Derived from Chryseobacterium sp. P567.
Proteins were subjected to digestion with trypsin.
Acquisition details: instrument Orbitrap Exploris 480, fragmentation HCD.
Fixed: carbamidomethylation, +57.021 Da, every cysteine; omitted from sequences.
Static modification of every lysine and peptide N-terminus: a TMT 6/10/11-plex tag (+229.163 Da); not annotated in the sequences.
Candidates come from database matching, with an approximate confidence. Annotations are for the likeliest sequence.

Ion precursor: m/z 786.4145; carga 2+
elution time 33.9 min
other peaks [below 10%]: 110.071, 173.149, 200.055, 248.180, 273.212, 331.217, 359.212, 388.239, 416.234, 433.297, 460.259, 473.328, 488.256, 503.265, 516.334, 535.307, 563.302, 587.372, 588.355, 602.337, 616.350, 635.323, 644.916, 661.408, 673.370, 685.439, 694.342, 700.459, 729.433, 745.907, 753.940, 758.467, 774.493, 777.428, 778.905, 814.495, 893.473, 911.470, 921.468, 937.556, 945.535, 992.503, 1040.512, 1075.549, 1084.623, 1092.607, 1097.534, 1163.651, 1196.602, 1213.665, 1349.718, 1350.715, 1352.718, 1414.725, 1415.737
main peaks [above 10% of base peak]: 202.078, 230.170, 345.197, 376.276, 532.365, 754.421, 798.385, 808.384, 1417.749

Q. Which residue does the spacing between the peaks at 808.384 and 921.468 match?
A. Difference 113.084, in line with leucine or isoleucine (L/I) (residue mass 113.084).

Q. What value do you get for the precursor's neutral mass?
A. Subtract 1.00728 from the m/z and multiply the result by 2: 1570.814 Da.

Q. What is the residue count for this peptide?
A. 10 residues long.

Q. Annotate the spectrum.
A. 376.276: y1 | 433.297: y2 | 345.197: b1 | 416.234: b2 | 563.302: b3 | 694.342: b4 | 808.384: b5 | 921.468: b6 | 992.503: b7 | 516.334: y3-CH4SO | 587.372: y4-CH4SO | 700.459: y5-CH4SO | 814.495: y6-CH4SO | 945.535: y7-CH4SO | 1092.607: y8-CH4SO | 1163.651: y9-CH4SO | 1075.549: b8-CH4SO | 388.239: a2 | 535.307: a3 | 893.473: a6 | 754.421: parent-CH4SO^2 | 230.170: intact tag

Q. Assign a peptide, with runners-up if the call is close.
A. DAFMNIAM(ox)GK, probability 90%

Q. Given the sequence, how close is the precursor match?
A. Calculated m/z: 786.4199; error: -6.9 ppm.